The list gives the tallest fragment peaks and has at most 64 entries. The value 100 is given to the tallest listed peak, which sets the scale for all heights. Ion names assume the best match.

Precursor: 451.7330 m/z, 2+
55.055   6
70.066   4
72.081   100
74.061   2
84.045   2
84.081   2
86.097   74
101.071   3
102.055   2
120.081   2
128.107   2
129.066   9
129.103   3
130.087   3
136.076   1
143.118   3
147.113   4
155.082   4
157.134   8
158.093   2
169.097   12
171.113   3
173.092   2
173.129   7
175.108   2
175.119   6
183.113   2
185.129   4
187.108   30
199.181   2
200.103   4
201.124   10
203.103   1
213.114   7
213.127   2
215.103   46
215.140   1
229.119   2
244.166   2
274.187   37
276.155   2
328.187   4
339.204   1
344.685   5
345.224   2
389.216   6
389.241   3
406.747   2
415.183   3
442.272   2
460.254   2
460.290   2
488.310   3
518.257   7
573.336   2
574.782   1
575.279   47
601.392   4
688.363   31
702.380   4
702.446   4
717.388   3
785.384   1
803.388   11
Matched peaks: 175.119 y1 +R, 274.187 y2 +V, 389.216 y3 +D, 518.257 y4 +E, 575.279 y5 +G, 688.363 y6 +L, 344.685 y6(2+), 803.388 y7 +D, 215.103 b2 +VD, 328.187 b3 +L, 158.093 y1-17, 785.384 y7-18, 187.108 a2, 143.118 internal-LG-28, 171.113 internal-LG, 201.124 internal-DL-28, 229.119 internal-DL, 415.183 internal-DLGE, 72.081 V immonium, 84.045 E-18 immonium, 86.097 L/I immonium, 102.055 E immonium
Proposed peptide: VDLGEDVR - confident
Molecular formula: C37H63N11O15 | Theoretical neutral mass: 901.4505 Da | Share of listed intensity explained: 76% | Backbone bonds with an ion: 7 of 7 | Observed mass: 901.451 Da
Probably mixed in: AGATLVIEK, charge 2, m/z 451.27; its peaks: 129.066 b2, 147.113 y1, 200.103 b3, 276.155 y2, 389.241 y3, 488.310 y4, 601.392 y5

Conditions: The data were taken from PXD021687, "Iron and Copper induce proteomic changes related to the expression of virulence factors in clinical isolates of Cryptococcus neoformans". The biological material was derived from Cryptococcus neoformans VNI. Conditions of this sample: strain: clinical isolate 2807 (VNI); material: cytoplasmic protein extract of yeast cells; medium: minimal medium. Enzyme: trypsin. Recorded on Q Exactive HF.